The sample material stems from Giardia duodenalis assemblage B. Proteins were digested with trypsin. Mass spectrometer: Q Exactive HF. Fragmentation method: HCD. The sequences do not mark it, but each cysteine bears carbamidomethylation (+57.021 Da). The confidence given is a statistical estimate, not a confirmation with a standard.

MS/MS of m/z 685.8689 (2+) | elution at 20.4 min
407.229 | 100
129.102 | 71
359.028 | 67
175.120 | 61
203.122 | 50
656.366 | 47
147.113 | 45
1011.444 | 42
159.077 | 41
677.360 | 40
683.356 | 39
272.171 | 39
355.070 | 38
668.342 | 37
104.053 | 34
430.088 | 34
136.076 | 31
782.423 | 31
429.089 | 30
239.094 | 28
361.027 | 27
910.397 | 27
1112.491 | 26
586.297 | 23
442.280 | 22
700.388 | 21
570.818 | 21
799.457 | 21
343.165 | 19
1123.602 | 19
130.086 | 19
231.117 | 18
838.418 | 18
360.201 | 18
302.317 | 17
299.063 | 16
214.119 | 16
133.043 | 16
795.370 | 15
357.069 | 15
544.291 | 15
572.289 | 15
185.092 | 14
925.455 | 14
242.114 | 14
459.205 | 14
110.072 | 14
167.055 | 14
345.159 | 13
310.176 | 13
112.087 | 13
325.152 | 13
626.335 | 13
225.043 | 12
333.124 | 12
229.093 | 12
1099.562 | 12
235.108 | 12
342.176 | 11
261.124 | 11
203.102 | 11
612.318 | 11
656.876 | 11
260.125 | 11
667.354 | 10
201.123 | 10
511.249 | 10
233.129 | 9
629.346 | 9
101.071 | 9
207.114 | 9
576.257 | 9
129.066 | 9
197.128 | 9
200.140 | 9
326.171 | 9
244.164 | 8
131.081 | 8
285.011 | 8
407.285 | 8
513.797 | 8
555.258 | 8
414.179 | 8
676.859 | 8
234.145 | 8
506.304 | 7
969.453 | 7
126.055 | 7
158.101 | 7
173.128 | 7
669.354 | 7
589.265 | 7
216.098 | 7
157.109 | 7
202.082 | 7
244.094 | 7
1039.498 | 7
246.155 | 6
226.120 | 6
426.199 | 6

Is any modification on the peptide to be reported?
No.

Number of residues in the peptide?
A total of 12 residues.

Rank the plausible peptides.
MVNNLVASNRPR
Reliability: 99%

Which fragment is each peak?
104.053: imm. M | 112.087: imm. R-NH3 | 157.109: y1-H2O | 175.120: y1 | 203.122: a2 | 231.117: b2 | 272.171: y2 | 342.176: internal NNL | 345.159: b3 | 459.205: b4 | 513.797: y9++ | 544.291: a5 | 555.258: b5-NH3 | 570.818: y10++ | 572.289: b5 | 612.318: y5-NH3 | 629.346: y5 | 676.859: p-H2O++ | 677.360: p-NH3++ | 683.356: y6-NH3 | 700.388: y6 | 782.423: y7-NH3 | 799.457: y7 | 925.455: b9-H2O | 1099.562: b10 | 1123.602: y10-NH3
Likely co-fragmented peptide: TGTTTDECVPYK, 2+, precursor 686.31. Ions: 147.113: y1 | 159.077: b2 | 260.125: b3 | 310.176: y2 | 407.229: y3 | 795.370: y6 | 910.397: y7 | 1011.444: y8 | 1112.491: y9